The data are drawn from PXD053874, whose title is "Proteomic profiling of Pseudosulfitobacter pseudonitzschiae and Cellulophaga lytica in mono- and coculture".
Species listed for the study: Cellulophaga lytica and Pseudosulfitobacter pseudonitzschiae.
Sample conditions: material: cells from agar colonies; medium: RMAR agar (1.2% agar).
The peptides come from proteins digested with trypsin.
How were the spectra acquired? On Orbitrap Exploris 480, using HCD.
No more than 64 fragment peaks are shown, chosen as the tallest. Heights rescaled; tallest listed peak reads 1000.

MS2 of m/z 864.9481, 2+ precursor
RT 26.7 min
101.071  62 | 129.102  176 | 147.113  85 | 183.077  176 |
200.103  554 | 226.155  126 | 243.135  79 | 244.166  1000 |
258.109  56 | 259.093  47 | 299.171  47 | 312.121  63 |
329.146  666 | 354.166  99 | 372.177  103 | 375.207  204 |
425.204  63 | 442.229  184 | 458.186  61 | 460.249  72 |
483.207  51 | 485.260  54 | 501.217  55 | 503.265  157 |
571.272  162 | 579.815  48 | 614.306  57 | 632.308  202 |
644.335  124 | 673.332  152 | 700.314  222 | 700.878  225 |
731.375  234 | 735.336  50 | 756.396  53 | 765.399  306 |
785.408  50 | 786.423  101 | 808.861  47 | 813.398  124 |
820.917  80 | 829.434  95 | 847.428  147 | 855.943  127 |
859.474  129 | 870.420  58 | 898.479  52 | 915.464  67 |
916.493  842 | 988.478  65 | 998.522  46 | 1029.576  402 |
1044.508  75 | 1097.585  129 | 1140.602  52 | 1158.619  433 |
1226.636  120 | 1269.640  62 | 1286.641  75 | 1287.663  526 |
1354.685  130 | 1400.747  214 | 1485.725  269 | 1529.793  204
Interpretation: AQELEELGKVEQMPK
Conf.: 99%
Other possibilities: -
Formula: C74H125N19O26S
Calculated mass: 1727.8764 Da
Precursor error: +3.0 ppm
Bonds covered: 14 of 14
Measured neutral mass: 1727.882 Da
Specificity: one end was not made by the enzyme
Fragment assignments:
101.071  62 immonium Q | 129.102  176 y1-18 | 147.113  85 y1 | 183.077  176 b2-17 |
200.103  554 b2 | 226.155  126 y2-18 | 243.135  79 internal EL | 244.166  1000 y2 |
258.109  56 internal QE | 259.093  47 internal EE | 299.171  47 ? | 312.121  63 b3-17 |
329.146  666 b3 | 354.166  99 internal ELE-18 | 372.177  103 internal ELE | 375.207  204 y3 |
425.204  63 b4-17 | 442.229  184 b4 | 458.186  61 ? | 460.249  72 ? |
483.207  51 ? | 485.260  54 internal LEEL | 501.217  55 internal ELEE | 503.265  157 y4 |
571.272  162 b5 | 579.815  48 y10(2+) | 614.306  57 ? | 632.308  202 y5 |
644.335  124 y11(2+) | 673.332  152 ? | 700.314  222 b6 | 700.878  225 y12(2+) |
731.375  234 y6 | 735.336  50 ? | 756.396  53 y13-18(2+) | 765.399  306 y13(2+) |
785.408  50 a7 | 786.423  101 ? | 808.861  47 ? | 813.398  124 b7 |
820.917  80 y14-17(2+) | 829.434  95 y14(2+) | 847.428  147 ? | 855.943  127 p-18(2+) |
859.474  129 y7 | 870.420  58 b8 | 898.479  52 y8-18 | 915.464  67 ? |
916.493  842 y8 | 988.478  65 ? | 998.522  46 b9 | 1029.576  402 y9 |
1044.508  75 ? | 1097.585  129 b10 | 1140.602  52 y10-18 | 1158.619  433 y10 |
1226.636  120 b11 | 1269.640  62 ? | 1286.641  75 ? | 1287.663  526 y11 |
1354.685  130 b12 | 1400.747  214 y12 | 1485.725  269 b13 | 1529.793  204 y13